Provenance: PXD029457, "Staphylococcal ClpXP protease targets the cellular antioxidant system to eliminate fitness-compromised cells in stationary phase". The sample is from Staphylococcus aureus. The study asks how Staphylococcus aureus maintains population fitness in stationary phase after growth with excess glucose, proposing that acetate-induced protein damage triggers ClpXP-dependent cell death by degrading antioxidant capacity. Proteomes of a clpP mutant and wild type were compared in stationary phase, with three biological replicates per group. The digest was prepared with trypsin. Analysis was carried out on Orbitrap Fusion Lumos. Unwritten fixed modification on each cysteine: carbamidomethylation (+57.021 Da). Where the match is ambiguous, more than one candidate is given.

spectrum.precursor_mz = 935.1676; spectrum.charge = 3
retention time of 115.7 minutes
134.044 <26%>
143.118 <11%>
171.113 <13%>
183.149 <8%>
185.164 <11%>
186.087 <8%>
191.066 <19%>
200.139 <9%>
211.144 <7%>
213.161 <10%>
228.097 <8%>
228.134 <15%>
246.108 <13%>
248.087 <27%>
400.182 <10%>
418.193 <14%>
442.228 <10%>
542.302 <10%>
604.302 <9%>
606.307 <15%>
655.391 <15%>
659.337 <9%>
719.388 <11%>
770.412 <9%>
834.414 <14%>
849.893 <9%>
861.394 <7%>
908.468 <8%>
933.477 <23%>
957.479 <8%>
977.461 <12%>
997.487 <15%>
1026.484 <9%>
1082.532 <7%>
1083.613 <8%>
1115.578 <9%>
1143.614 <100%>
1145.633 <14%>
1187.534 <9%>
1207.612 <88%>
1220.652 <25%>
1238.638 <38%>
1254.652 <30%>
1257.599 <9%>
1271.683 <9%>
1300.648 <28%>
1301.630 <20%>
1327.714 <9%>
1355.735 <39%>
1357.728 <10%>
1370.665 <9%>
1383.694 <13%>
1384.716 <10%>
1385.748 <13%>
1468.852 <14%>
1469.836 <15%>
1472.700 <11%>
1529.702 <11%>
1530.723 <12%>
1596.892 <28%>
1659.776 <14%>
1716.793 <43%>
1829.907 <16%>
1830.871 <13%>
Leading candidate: LVEM[+15.9949]VRPQLSSVIQPLYDIGAVGM[+15.9949]R (highly likely)
Mods: oxidation on M4 and oxidation on M24
Molecular formula: C123H207N33O37S2
Matched intensity: 43%
Backbone bonds with an ion: 7 of 24
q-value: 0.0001
Protein's organism: Staphylococcus aureus
Order not fixed by the main ion series: L1-V2, E3-V12, I13-Q14, P15-L16, G20-R25
Labelled peaks:
mz,ion
185.164,a2
213.161,b2
228.134,int(GAV)
542.302,y6-CH4SO
604.302,y11²⁺
606.307,y6
655.391,y7-CH4SO
659.337,y12-H2O²⁺
719.388,y7
770.412,y8-CH4SO
834.414,y8
933.477,y9-CH4SO
997.487,y9
1143.614,y11-CH4SO
1207.612,y11
1238.638,b11-H2O
1271.683,y12-CH4SO
1355.735,b12
1596.892,b14